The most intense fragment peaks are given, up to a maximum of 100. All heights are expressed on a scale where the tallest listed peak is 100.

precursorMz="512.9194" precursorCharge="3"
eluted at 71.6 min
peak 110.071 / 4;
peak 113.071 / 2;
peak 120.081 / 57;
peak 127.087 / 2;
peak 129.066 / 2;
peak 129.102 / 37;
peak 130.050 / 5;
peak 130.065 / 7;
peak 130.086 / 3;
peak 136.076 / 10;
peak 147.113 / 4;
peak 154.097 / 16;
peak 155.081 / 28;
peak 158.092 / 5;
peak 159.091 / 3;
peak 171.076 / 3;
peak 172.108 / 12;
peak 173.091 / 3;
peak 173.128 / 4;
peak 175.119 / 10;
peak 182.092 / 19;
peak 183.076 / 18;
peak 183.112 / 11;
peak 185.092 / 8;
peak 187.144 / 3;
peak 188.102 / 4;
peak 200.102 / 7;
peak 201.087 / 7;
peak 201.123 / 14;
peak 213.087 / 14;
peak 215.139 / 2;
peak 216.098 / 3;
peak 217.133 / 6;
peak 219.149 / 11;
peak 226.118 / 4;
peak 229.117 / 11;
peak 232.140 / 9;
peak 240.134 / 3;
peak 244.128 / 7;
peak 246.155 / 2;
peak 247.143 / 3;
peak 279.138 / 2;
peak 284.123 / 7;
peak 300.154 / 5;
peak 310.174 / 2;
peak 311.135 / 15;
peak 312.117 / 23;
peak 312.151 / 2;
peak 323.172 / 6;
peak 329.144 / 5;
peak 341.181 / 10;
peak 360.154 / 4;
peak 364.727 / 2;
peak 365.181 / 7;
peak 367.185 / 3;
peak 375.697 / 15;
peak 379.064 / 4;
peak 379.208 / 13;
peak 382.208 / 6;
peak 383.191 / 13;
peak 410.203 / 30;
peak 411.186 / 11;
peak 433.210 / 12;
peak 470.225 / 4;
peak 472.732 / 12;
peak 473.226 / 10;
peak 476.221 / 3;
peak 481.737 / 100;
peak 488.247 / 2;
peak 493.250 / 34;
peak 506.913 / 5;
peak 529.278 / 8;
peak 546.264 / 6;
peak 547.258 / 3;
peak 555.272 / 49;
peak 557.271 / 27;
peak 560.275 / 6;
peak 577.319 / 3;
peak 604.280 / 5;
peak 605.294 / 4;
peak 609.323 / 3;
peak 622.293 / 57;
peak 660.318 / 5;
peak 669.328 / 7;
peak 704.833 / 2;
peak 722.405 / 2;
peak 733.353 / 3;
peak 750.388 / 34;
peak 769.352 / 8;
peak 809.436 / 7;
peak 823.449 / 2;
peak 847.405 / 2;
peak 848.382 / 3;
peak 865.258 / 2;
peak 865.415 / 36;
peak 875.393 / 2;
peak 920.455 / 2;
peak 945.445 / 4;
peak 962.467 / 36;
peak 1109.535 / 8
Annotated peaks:
175.12,y1 +R
232.14,y2 +G
379.21,y3 +F
493.25,y4 +N
622.29,y5 +E
750.39,y6 +K
375.70,y6^2
865.42,y7 +D
433.21,y7^2
962.47,y8 +P
481.74,y8^2
1109.54,y9 +F
555.27,y9^2
669.33,y11^2 +EV
200.10,b2 +QA
329.14,b3 +E
158.09,y1-NH3
476.22,y4-NH3
604.28,y5-H2O
367.19,y6-NH3^2
847.41,y7-H2O
848.38,y7-NH3
945.45,y8-NH3
472.73,y8-H2O^2
473.23,y8-NH3^2
546.26,y9-H2O^2
660.32,y11-H2O^2
182.09,b2-H2O
183.08,b2-NH3
311.14,b3-H2O
312.12,b3-NH3
410.20,b4-H2O
411.19,b4-NH3
557.27,b5-H2O
769.35,b7-H2O
172.11,a2
506.91,precursor-H2O^3
173.09,int. AE-CO
185.09,int. PD-CO
201.09,int. AE
201.12,int. EV-CO
213.09,int. PD
219.15,int. VF-CO
229.12,int. EV
244.13,int. DK
247.14,int. VF
300.15,int. AEV
341.18,int. PDK
360.15,int. FPD
470.23,int. PDKE
488.25,int. FPDK
120.08,immonium F
Best hit: QAEVFPDKENFGR [0.99]
Intensity explained: 75%
Bonds covered: 11 of 12
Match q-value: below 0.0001
Order taken from the database: Q1-A2

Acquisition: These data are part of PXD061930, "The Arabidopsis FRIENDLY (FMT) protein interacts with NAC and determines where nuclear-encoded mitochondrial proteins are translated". Taxonomy: Arabidopsis thaliana. The proteins had been digested by trypsin. The experiment used Q Exactive Plus as its mass spectrometer.